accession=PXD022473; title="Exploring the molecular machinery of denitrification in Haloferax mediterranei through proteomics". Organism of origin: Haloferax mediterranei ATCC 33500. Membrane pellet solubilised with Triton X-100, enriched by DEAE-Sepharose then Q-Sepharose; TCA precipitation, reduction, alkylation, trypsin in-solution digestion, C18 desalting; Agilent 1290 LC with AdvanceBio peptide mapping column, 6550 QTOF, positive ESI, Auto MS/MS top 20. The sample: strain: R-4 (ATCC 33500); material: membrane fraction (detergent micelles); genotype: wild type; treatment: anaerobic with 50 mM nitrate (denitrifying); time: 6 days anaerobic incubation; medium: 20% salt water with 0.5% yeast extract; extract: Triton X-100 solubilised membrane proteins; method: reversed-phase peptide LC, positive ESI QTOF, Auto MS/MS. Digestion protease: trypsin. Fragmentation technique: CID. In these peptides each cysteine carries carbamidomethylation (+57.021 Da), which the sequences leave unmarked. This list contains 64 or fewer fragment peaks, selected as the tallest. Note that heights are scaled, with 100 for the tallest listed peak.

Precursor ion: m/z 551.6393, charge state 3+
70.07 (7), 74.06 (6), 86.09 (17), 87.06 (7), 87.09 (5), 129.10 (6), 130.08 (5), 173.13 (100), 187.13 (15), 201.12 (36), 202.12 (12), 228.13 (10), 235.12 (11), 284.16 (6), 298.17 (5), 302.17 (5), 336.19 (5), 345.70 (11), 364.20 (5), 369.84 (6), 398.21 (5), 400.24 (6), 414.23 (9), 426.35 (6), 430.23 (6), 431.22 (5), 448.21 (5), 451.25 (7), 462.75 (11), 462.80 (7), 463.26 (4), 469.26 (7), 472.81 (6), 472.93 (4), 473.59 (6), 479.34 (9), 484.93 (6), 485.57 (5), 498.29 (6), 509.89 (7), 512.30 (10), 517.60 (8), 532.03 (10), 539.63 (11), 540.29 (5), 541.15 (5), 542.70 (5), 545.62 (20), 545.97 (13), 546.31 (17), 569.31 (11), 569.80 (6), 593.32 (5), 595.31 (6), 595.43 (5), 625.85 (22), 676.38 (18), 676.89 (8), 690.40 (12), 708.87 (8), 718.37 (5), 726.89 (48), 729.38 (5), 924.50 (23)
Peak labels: [(690.40, "y6"), (345.70, "y6++"), (414.23, "y7++ +H"), (924.50, "y8 +P"), (462.75, "y8++"), (569.31, "y10++ +NV"), (625.85, "y11++ +I"), (676.38, "y12++ +T"), (451.25, "y12+++"), (726.89, "y13++ +T"), (201.12, "b2 +SL"), (302.17, "b3 +T"), (284.16, "b3-H2O"), (498.29, "b5-H2O"), (173.13, "a2"), (545.97, "p-NH3+++"), (228.13, "internal IN"), (430.23, "internal TTIN"), (70.07, "immonium P"), (74.06, "immonium T"), (86.09, "immonium L/I"), (546.31, "p-NH3+++ isotope")]
Match: SLTTINVPHPTVFAR, probability 0.99
Mods: none
Molecular formula: C75H121N21O21
Error: -5.1 ppm
Share of listed intensity explained: 58%
From protein: Alpha/beta hydrolase (mhpC, I3R7I6)
Protein's organism: Haloferax mediterranei
Neutral mass: 1651.896 Da
Residues whose order the peaks leave open: S1-L2, N6-V7, P10-R15